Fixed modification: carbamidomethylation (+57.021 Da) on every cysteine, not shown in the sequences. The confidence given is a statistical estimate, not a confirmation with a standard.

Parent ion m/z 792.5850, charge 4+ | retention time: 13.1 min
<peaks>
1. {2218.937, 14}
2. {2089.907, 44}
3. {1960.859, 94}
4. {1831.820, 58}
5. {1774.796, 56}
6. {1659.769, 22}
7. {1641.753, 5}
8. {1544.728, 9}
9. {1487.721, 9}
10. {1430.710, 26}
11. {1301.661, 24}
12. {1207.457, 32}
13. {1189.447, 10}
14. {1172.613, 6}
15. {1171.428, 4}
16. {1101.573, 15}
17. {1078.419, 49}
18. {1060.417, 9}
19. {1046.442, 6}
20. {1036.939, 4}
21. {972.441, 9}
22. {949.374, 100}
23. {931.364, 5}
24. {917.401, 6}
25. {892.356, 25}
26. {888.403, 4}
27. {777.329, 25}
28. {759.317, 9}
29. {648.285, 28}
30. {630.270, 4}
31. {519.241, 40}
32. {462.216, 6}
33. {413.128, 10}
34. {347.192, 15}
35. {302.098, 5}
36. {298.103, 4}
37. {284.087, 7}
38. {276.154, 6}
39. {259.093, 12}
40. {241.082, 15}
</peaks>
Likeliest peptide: KRRPGVEYDAEEGGDDGEEEGDEEGDAEK (confident)
Mods: none; Monoisotopic mass: 3166.3083 Da; Error: +0.8 ppm; Measured neutral mass: 3166.311 Da
Ions assigned:
internal EE-18	241.082
internal EE	259.093
y2	276.154
internal DGE-18	284.087
internal DGE	302.098
y3	347.192
y4	462.216
y5	519.241
y6-18	630.270
y6	648.285
b21^3	759.317
y7	777.329
y8	892.356
y9-18	931.364
y9	949.374
b19-17^2	1036.939
y10-18	1060.417
y10	1078.419
b9	1101.573
b10	1172.613
y11-18	1189.447
y11	1207.457
b11	1301.661
b12	1430.710
b13	1487.721
b14	1544.728
b15-18	1641.753
b15	1659.769
b16	1774.796
b17	1831.820
b18	1960.859
b19	2089.907
b20	2218.937

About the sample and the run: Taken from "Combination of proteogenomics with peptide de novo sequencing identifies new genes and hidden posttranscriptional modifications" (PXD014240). Organism(s): Sordaria macrospora. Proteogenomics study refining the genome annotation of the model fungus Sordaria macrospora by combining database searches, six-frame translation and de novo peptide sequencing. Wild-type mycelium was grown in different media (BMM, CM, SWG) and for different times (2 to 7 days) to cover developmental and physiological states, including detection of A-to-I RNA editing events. The sample was digested using trypsin.